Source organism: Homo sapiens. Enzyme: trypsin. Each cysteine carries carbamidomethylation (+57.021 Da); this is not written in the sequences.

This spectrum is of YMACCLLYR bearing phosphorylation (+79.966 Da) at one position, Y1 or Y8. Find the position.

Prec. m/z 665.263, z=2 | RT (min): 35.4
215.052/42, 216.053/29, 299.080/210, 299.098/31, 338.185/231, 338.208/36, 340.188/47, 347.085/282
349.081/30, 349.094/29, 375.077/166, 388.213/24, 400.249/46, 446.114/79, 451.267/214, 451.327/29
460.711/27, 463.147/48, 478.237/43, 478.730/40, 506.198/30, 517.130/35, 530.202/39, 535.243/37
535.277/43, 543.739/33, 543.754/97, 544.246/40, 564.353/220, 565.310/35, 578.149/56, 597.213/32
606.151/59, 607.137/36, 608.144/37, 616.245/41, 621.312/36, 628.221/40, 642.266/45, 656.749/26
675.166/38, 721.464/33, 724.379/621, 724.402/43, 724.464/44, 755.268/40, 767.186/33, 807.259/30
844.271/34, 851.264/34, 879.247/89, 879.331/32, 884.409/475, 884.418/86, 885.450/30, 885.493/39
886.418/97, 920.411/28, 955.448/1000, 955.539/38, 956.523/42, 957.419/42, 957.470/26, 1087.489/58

y5 at 724.379, y6 at 884.409 and y7 at 955.448 will fit Y1 but will not fit Y8. The location is Y1: Y[Phospho]MACCLLYR.

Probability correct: 99%
Matched peaks: 955.448: y7; 724.379: y5; 884.409: y6; 347.085: a2; 338.185: y2; 564.353: y4; 451.267: y3; 375.077: b2; 543.754: y8 2+; 879.247: b6; 446.114: b3; 606.151: b4; 578.149: a4; 478.237: y7 2+; 535.243: y8-NH3 2+; 851.264: a6; 656.749: p-NH3 2+